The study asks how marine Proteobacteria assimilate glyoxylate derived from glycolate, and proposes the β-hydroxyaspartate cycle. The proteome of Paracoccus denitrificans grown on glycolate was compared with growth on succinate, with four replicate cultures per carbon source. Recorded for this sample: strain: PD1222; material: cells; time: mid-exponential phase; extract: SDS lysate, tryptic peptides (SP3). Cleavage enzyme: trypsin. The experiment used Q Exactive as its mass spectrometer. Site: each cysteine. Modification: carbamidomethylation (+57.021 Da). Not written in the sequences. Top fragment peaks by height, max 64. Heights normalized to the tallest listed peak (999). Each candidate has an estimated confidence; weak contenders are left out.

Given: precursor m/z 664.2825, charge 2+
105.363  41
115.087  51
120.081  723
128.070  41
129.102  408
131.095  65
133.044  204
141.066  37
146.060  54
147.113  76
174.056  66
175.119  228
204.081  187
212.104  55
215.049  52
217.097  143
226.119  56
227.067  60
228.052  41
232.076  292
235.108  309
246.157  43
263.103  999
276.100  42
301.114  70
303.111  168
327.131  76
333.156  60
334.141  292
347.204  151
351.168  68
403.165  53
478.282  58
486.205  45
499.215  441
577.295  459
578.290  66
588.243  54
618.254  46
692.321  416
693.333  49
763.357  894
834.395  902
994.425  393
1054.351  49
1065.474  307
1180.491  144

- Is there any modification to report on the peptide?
  None to report.

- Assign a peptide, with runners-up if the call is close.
    FDACAADTETAR - 99%

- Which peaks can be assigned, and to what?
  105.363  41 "none"
115.087  51 "none"
120.081  723 "F immonium"
128.070  41 "none"
129.102  408 "none"
131.095  65 "none"
133.044  204 "C(cam) immonium"
141.066  37 "none"
146.060  54 "none"
147.113  76 "none"
174.056  66 "none"
175.119  228 "y1"
204.081  187 "int AC-28"
212.104  55 "none"
215.049  52 "none"
217.097  143 "none"
226.119  56 "none"
227.067  60 "none"
228.052  41 "none"
232.076  292 "int AC"
235.108  309 "a2"
246.157  43 "y2"
263.103  999 "b2"
276.100  42 "none"
301.114  70 "none"
303.111  168 "int ACA"
327.131  76 "none"
333.156  60 "none"
334.141  292 "b3"
347.204  151 "y3"
351.168  68 "none"
403.165  53 "none"
478.282  58 "none"
486.205  45 "none"
499.215  441 "none"
577.295  459 "y5"
578.290  66 "none"
588.243  54 "none"
618.254  46 "none"
692.321  416 "y6"
693.333  49 "none"
763.357  894 "y7"
834.395  902 "y8"
994.425  393 "y9"
1054.351  49 "none"
1065.474  307 "y10"
1180.491  144 "y11"